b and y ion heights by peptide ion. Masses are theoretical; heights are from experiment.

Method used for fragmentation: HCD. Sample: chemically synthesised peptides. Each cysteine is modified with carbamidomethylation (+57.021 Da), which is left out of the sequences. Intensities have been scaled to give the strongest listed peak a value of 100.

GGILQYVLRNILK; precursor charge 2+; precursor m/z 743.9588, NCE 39
115.050	1	b2
147.113	43	y1
228.134	100	b3
260.197	22	y2
341.218	21	b4
373.281	3	y3
469.277	3	b5
487.324	7	y4
500.801	3	b9^2
509.824	2	y8^2
573.853	2	y9^2
630.395	2	y10^2
632.340	3	b6
756.509	18	y6
855.577	25	y7
1000.594	21	b9
1018.641	56	y8
1114.637	19	b10
1146.699	36	y9
1227.721	5	b11
1259.783	14	y10
1340.805	2	b12

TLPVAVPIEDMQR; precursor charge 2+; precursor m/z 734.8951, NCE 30
175.119	3	y1
215.139	6	b2
312.192	3	b3
434.218	4	y3
444.716	3	y7^2
482.297	3	b5
494.250	1	y8^2
549.245	2	y4
581.366	2	b6
627.829	10	y11^2
678.288	2	y5
791.372	2	y6
888.424	100	y7
987.493	12	y8
1058.530	20	y9
1157.598	4	y10
1254.651	10	y11

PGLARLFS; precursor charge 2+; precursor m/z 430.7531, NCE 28
106.050	5	y1
155.081	20	b2
248.156	4	b5^2
253.118	3	y2
268.166	6	b3
304.698	5	b6^2
378.232	21	b7^2
495.304	3	b5
522.303	5	y4
593.341	26	y5
608.388	7	b6
706.425	28	y6
755.456	5	b7
763.446	100	y7

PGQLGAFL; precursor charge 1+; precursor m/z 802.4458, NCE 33
155.081	4	b2
279.170	5	y2
283.140	100	b3
396.224	26	b4
407.229	1	y4
453.246	9	b5
520.313	4	y5
524.283	28	b6
671.351	15	b7

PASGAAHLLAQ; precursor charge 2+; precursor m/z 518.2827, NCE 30
147.076	84	y1
169.097	79	b2
218.114	76	y2
256.129	19	b3
296.646	62	b7^2
313.151	4	b4
331.198	11	y3
353.188	100	b8^2
384.188	5	b5
409.730	67	b9^2
444.282	7	y4
445.248	53	b10^2
455.225	10	b6
581.341	14	y5
592.284	45	b7
652.378	9	y6
705.368	44	b8
723.415	5	y7
780.436	15	y8
818.452	44	b9
867.468	75	y9
889.489	36	b10
938.505	39	y10

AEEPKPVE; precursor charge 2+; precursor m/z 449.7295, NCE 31
148.060	36	y1
201.087	99	b2
247.129	7	y2
285.168	6	y5^2
330.130	6	b3
344.182	100	y3
472.277	20	y4
569.329	59	y5
652.330	3	b6
698.372	13	y6

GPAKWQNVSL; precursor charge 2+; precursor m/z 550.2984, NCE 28
132.102	20	y1
155.081	10	b2
219.134	100	y2
226.119	10	b3
318.202	4	y3
334.679	2	b6^2
354.214	10	b4
391.701	32	b7^2
432.245	4	y4
441.235	18	b8^2
484.751	22	b9^2
521.788	2	y9^2
540.293	8	b5
560.304	2	y5
668.352	20	b6
782.394	54	b7
874.478	6	y7
881.463	68	b8
945.515	7	y8
968.495	9	b9

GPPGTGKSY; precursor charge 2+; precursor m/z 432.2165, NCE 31
155.081	31	b2
182.081	2	y1
252.134	3	b3
355.179	9	y7^2
397.208	1	y3
403.706	8	y8^2
454.230	3	y4
555.277	3	y5
595.320	1	b7
612.299	9	y6
709.352	100	y7

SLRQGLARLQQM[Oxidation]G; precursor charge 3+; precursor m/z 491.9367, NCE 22
201.123	3	b2
223.075	18	y2
328.198	9	b6^2
351.133	6	y3
441.767	6	b8^2
498.309	4	b9^2
562.338	51	b10^2
626.368	100	b11^2
699.885	4	b12^2
819.414	4	y7

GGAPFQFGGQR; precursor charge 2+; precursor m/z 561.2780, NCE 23
186.087	3	b3
283.140	2	b4
360.199	1	y3
417.220	7	y4
430.208	3	b5
468.738	100	y8^2
504.257	9	y9^2
558.267	3	b6
564.289	11	y5
692.347	7	y6
705.336	3	b7
839.416	5	y7
936.469	10	y8

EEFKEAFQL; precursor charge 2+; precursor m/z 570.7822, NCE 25
132.102	56	y1
259.092	43	b2
260.160	36	y2
407.229	12	y3
441.206	11	b7^2
505.235	9	b8^2
607.309	100	y5
663.298	8	b5
734.336	28	b6
735.404	21	y6
881.404	56	b7
882.472	59	y7
1009.463	19	b8

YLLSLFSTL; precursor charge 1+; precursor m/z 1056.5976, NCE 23
277.155	15	b2
390.239	13	b3
467.250	15	y4
477.271	42	b4
580.334	19	y5
590.355	50	b5
667.366	32	y6
737.423	89	b6
780.450	26	y7
824.455	42	b7
925.503	100	b8